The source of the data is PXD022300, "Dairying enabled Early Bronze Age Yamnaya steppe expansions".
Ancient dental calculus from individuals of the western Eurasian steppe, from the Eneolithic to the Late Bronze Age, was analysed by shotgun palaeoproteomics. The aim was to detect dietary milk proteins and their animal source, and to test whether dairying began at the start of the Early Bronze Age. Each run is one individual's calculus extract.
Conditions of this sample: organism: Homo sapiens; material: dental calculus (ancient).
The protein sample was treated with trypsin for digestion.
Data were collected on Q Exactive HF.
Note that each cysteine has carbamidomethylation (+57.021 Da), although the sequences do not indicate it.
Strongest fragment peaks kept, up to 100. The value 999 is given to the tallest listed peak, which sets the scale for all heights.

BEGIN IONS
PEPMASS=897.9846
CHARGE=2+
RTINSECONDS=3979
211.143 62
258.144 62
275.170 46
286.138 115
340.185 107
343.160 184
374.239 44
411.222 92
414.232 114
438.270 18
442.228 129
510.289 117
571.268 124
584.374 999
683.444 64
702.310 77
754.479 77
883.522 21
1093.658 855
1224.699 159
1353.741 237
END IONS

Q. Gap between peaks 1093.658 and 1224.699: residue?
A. They sit 131.041 apart, and that matches methionine (M) (residue mass 131.040).

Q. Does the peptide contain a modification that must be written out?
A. Nope.

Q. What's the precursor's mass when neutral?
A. First m/z − 1.00728, then × 2: 1793.955 Da.

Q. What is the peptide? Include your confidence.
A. GDLGVEMPLEAVPLVQK
Conf.: secure, 99%
Competing matches: none found

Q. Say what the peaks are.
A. 211.14 is internal PL, 258.14 is a3, 275.17 is y2, 286.14 is b3, 340.19 is internal PLE, 343.16 is b4, 374.24 is y3, 411.22 is internal PLEA, 414.23 is a5, 438.27 is internal PLVQ, 442.23 is b5, 510.29 is internal PLEAV, 571.27 is b6, 584.37 is y5, 683.44 is y6, 702.31 is b7, 754.48 is y7, 883.52 is y8, 1093.66 is y10, 1224.70 is y11, 1353.74 is y12

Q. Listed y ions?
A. y2, y3, y5, y6, y7, y8, y10, y11 and y12.

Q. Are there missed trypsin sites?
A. No missed sites.